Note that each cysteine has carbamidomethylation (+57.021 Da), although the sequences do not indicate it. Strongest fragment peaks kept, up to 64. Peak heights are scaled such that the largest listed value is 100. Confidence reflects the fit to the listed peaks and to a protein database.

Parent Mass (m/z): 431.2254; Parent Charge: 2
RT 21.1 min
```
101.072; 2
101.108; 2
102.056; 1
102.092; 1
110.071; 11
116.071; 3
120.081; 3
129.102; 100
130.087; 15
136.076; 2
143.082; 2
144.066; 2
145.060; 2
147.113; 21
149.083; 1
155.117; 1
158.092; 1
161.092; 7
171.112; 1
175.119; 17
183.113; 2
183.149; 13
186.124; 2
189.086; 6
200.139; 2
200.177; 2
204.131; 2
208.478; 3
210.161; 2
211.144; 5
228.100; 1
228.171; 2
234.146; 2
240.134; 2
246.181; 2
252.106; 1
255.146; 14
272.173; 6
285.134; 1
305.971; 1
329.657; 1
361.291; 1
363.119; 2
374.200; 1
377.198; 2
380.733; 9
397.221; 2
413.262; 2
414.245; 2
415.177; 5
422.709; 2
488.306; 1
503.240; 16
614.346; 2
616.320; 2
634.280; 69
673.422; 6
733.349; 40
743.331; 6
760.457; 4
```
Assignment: KVMACPR (0.99)
PTMs: only the fixed ones
Formula: C35H64N12O9S2
Calculated monoisotopic mass: 860.4361 Da
Error: +0.2 ppm
Bond coverage: 5 of 6
Protein match: Mitochondrial amidoxime reducing component 2 (MTARC2, Q969Z3)
Protein's organism: Homo sapiens
Matched peaks: 101.108 a1, 158.092 y1-17, 175.119 y1, 200.177 a2, 210.161 b2-18, 211.144 b2-17, 228.171 b2, 255.146 y2-17, 272.173 y2, 415.177 y3-17, 422.709 prec-17^2, 503.240 y4, 634.280 y5, 733.349 y6

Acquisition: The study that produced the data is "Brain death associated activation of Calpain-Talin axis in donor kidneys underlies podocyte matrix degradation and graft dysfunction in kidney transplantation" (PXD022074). In terms of species, the sample is from Homo sapiens. Recorded for this sample: run type: fraction series; material: kidney cortex biopsy, pooled; fraction: gel slice 16. Enzymatic digestion was performed using trypsin. Recorded on Q Exactive HF.